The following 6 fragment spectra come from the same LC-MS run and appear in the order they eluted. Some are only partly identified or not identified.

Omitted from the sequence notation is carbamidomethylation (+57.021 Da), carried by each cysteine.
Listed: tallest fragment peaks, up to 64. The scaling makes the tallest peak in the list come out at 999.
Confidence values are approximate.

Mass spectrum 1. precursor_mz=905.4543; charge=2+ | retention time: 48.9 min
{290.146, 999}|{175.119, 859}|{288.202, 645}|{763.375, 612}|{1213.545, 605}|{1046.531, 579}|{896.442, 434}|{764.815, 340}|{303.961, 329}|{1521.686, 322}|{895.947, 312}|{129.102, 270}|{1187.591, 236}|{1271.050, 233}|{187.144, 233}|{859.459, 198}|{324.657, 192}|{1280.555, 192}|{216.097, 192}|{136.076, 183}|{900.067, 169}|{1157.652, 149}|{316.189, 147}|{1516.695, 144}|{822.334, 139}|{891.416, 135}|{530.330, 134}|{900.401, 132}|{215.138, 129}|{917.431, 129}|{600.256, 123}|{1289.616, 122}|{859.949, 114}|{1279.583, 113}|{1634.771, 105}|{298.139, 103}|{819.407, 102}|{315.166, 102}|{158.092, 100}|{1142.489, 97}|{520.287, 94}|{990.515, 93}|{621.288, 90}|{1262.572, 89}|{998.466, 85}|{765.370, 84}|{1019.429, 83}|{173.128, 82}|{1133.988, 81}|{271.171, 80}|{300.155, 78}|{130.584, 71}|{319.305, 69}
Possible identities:
* YSLRQDGAVCELEIR isolated at M+1 (99%)
Modifications: only the fixed ones; Bonds covered: 7 of 14; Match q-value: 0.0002; Precursor neutral mass: 1808.894 Da (M+1 peak)
Matched peaks:
y1 175.119
y2 288.202
b6 763.375
y9 1046.531
precursor-NH3²⁺ 896.442
b13 1521.686
precursor-H2O²⁺ 895.947
imm. Y 136.076
b8 891.416
y4 530.330
y11 1289.616
b11 1279.583
b14 1634.771
y6 819.407
y1-NH3 158.092
b4 520.287
b9 990.515
y2-NH3 271.171

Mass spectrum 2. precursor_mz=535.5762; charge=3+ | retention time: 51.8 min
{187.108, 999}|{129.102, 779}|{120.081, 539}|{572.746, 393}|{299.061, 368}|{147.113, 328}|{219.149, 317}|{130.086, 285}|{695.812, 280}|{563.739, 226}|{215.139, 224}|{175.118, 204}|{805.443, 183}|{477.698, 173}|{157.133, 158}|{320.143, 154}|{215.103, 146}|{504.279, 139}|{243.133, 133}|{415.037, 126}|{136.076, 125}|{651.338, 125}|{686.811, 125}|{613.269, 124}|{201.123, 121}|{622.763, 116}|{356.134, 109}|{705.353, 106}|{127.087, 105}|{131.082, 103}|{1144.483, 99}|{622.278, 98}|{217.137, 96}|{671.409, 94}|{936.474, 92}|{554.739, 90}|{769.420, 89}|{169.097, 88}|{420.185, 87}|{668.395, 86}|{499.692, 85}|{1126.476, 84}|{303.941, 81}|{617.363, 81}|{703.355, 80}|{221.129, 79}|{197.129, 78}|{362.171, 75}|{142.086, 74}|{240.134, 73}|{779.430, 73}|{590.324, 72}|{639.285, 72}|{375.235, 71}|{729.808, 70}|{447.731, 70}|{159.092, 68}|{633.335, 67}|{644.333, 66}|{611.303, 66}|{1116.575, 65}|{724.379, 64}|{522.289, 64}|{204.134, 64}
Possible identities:
* DVFVPDDKEEFVK with a calcium ion in place of two protons (+37.947 Da); the site is not settled (90%)
Precursor neutral mass: 1603.707 Da
Matched peaks:
a2 187.108
y1-H2O 129.102
imm. F 120.081
y9²⁺ 572.746
y1 147.113
y1-NH3 130.086
y11²⁺ 695.812
y9-H2O²⁺ 563.739
b8²⁺ 477.698
b2 215.103
y4-H2O 504.279
y5 651.338
y11-H2O²⁺ 686.811
y10-H2O²⁺ 613.269
y9 1144.483
y10²⁺ 622.278
y9-H2O 1126.476
y3²⁺ 197.129
b3 362.171
y6 779.430
b12²⁺ 729.808
y7²⁺ 447.731
y4 522.289

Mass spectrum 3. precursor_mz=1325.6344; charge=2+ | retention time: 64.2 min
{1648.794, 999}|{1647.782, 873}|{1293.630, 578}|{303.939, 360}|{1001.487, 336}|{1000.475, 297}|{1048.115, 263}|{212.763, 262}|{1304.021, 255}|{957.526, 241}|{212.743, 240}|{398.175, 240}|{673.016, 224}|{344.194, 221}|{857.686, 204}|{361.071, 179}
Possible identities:
* EARGKEEAEVEAQGLETQDWTGSK isolated at M+2 (50%)
* another sequence or form (50%)
Precursor neutral mass: 2649.254 Da (M+2 peak)
Matched peaks:
y15 1648.794
b9 isotope 1001.487
b9 1000.475

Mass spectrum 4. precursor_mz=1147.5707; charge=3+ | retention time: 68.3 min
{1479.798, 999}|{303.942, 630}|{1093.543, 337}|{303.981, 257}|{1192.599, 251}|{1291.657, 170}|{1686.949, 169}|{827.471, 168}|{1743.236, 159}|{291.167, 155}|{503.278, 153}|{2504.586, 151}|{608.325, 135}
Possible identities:
* EHGESLDKASIESTSSYTLLVVGNVNRFDSGK isolated at M+1 (60%)
* another sequence or form (40%)
Precursor neutral mass: 3439.690 Da (M+1 peak)
Matched peaks:
y10 1093.543
y11 1192.599
y12 1291.657
y3 291.167

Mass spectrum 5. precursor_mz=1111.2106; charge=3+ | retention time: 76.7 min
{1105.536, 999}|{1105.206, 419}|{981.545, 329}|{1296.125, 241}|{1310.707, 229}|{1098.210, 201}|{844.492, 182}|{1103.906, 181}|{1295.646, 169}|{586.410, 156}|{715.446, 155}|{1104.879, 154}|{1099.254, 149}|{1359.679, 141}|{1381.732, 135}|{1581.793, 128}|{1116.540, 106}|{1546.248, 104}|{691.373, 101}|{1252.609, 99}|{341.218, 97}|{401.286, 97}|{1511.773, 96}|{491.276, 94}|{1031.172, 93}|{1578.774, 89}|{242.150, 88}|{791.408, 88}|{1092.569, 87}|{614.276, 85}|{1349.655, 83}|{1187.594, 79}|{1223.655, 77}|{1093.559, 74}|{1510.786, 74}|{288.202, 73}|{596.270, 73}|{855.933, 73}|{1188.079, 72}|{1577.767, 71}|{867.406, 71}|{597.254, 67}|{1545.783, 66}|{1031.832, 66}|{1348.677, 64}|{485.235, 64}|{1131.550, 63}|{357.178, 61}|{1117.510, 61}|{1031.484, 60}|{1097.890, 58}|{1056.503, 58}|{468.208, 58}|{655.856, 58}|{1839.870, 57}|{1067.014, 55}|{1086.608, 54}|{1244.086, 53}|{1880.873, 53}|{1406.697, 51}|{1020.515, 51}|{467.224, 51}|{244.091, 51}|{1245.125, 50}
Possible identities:
* QIDQEKSELQASLEEAEASLEHEEGKILR plus a sodium ion in place of a proton (+21.982 Da), site not determined (90%)
Precursor neutral mass: 3330.610 Da
Matched peaks:
precursor-NH3³⁺ 1105.536
precursor-H2O³⁺ 1105.206
y8 981.545
y11 1310.707
y7 844.492
y23²⁺ 1295.646
y5 586.410
y6 715.446
y24²⁺ 1359.679
y12 1381.732
y12²⁺ 691.373
b11-H2O 1252.609
y3 401.286
y8²⁺ 491.276
b2 242.150
y14²⁺ 791.408
y9-H2O 1092.569
b5 614.276
y21²⁺ 1187.594
y10 1223.655
y9-NH3 1093.559
y13 1510.786
y2 288.202
b5-H2O 596.270
y15²⁺ 855.933
b5-NH3 597.254
b4 485.235
b3 357.178
b4-NH3 468.208
y11²⁺ 655.856
y19²⁺ 1067.014
b4-H2O 467.224
int(DQ) 244.091

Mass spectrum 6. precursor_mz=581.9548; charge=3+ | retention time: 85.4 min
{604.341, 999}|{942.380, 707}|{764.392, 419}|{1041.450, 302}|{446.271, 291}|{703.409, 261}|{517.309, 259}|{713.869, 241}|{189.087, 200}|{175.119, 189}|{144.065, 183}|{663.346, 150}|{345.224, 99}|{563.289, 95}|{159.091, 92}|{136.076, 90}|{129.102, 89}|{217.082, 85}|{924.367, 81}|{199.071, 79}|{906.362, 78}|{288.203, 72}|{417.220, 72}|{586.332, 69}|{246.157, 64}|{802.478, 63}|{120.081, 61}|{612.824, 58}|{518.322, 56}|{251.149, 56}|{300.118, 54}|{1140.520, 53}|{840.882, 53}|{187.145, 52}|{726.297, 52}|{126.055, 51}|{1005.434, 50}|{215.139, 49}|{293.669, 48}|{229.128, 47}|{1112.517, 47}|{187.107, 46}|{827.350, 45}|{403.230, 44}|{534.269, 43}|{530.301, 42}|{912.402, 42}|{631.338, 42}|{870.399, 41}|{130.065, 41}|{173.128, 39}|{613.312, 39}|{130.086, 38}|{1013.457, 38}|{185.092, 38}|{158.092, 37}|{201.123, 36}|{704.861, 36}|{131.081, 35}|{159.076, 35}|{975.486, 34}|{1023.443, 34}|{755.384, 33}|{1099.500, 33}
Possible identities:
* DTTTTVWDVVSATVAR, carrying a sodium ion in place of a proton (+21.982 Da) at an undetermined site (90%)
Precursor neutral mass: 1742.843 Da
Matched peaks:
y6 604.341
b8 942.380
y14²⁺ 764.392
b9 1041.450
y4 446.271
y7 703.409
y5 517.309
y13²⁺ 713.869
a2 189.087
y1 175.119
y12²⁺ 663.346
y3 345.224
y10²⁺ 563.289
imm. W 159.091
b2 217.082
b8-H2O 924.367
b2-H2O 199.071
y6-H2O 586.332
y2 246.157
y8 802.478
y11²⁺ 612.824
b3-H2O 300.118
b10 1140.520
y6-H2O²⁺ 293.669
y2-NH3 229.128
a10 1112.517
int(VS) 187.107
int(TV-CO) 173.128
a9 1013.457
y1-NH3 158.092
int(TV) 201.123
y13-H2O²⁺ 704.861
int(SA-CO) 131.081
int(SA) 159.076
b9-H2O 1023.443
y14-H2O²⁺ 755.384

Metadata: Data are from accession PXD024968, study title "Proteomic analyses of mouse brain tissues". The analysed material came from Mus musculus. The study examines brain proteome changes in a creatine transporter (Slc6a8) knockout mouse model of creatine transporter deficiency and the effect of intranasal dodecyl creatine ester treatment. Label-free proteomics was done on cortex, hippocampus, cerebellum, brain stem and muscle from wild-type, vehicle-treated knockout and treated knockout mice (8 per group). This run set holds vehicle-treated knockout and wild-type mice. Digested with trypsin. Acquired on Q Exactive HF with HCD.